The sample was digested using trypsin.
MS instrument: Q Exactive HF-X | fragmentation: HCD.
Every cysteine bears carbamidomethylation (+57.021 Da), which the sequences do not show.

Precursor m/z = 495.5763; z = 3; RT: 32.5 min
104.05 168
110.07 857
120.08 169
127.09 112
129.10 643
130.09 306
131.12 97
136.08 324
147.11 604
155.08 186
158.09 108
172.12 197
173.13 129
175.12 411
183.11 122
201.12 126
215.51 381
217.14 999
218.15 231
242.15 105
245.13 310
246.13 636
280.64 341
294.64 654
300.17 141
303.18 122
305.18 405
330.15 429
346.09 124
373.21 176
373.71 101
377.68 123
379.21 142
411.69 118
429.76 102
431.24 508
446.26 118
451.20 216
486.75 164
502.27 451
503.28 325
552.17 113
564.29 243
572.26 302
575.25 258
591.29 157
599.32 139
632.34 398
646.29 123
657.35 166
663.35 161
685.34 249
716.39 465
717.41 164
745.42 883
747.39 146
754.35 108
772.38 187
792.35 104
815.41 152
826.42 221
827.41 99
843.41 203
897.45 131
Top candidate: HQNAHAYVNAGFR, high
Molecular formula: C65H93N23O18 | Theoretical neutral mass: 1483.7069 Da | Precursor mass error: +0.1 ppm | Matched intensity: 24% | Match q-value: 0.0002 | Precursor neutral mass: 1483.707 Da
Assigned peaks: H immonium (110.07); b5++ (294.64); b6++ (330.15); y1 (175.12); Y immonium (136.08); y5 (564.29); y7 (826.42); b4 (451.20); F immonium (120.08); y6 (663.35); y3 (379.21); y8 (897.45); b7++ (411.69); y1-NH3 (158.09)